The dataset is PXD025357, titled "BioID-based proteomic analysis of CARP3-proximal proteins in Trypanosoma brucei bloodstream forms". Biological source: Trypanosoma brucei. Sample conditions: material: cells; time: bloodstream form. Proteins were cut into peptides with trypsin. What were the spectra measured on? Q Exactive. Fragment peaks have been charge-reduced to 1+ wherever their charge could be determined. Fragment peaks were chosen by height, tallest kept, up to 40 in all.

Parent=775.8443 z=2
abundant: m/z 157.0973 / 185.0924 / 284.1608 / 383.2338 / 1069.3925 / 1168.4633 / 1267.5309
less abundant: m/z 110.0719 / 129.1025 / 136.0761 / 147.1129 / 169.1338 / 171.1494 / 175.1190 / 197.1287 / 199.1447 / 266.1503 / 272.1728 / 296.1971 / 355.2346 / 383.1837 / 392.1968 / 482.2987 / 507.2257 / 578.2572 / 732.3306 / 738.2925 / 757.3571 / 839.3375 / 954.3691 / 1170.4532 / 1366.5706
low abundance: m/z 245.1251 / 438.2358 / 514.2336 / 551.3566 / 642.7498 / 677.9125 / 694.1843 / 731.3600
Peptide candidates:
1. SPVVVDDSC[Propionamide]ADNMK (medium)
Precursor neutral mass: 1549.674 Da
Ion assignments:
129.1025	y1-18
147.1129	y1
157.0973	a2
169.1338	internal PV-28
171.1494	internal VV-28
185.0924	b2
197.1287	internal PV
199.1447	internal VV
266.1503	b3-18
284.1608	b3
296.1971	internal PVV
355.2346	a4
383.2338	b4
392.1968	y3
482.2987	b5
507.2257	y4
578.2572	y5
732.3306	y13^2
839.3375	y7
954.3691	y8
1069.3925	y9
1168.4633	y10
1267.5309	y11